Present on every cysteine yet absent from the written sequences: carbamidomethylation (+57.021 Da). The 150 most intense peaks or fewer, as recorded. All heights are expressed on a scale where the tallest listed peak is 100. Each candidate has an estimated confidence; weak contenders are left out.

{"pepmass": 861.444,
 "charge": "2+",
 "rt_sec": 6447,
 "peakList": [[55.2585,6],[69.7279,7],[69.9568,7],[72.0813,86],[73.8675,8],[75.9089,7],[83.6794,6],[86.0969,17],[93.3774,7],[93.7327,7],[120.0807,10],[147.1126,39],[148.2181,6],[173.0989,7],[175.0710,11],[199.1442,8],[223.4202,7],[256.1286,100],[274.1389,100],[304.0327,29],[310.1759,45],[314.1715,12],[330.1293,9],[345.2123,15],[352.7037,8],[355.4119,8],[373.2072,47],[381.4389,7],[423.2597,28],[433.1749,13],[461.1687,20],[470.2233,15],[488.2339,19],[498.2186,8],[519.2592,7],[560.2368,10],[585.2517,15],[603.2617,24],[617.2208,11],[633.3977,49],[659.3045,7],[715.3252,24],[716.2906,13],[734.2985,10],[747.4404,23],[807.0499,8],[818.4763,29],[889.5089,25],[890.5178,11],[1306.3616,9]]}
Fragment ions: 147.1126 [y(1)+ +K] | 310.1759 [y(2)+ +Y] | 423.2597 [y(3)+ +L] | 633.3977 [y(5)+ +PI] | 747.4404 [y(6)+ +N] | 818.4763 [y(7)+ +A] | 889.5089 [y(8)+ +A] | 175.0710 [b(2)+ +SS] | 274.1389 [b(3)+ +V] | 373.2072 [b(4)+ +V] | 488.2339 [b(5)+ +D] | 603.2617 [b(6)+ +D] | 734.2985 [b(7)+ +M] | 256.1286 [b(3)-H2O+] | 470.2233 [b(5)-H2O+] | 585.2517 [b(6)-H2O+] | 716.2906 [b(7)-H2O+] | 345.2123 [a(4)+] | 199.1442 [internal VV] | 314.1715 [internal VVD] | 330.1293 [internal VDD] | 461.1687 [internal VDDM] | 72.0813 [imm(V)] | 86.0969 [imm(L/I)] | 890.5178 [y(8)+ M+1]
Peptide call: SSVVDDMVAANPILYK, probability 0.99
Explained intensity: 77%
Bond coverage: 13 of 15
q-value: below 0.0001
Source protein: Inositol-3-phosphate synthase (INO1, J9VYL3)
Residues: 392-407
Organism: Cryptococcus neoformans
Neutral mass: 1720.873 Da
Order not shown by the fragments: P12-I13

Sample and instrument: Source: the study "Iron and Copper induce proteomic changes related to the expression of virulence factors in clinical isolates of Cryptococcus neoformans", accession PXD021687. Material from Cryptococcus neoformans VNI was analysed. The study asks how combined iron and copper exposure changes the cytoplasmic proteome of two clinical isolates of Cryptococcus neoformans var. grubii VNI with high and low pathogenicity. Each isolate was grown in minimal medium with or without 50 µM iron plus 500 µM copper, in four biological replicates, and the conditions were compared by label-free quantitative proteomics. Conditions of this sample: strain: clinical isolate 2807 (VNI); material: cytoplasmic protein extract of yeast cells; medium: minimal medium. Cleavage enzyme: trypsin. Instrument = Q Exactive HF.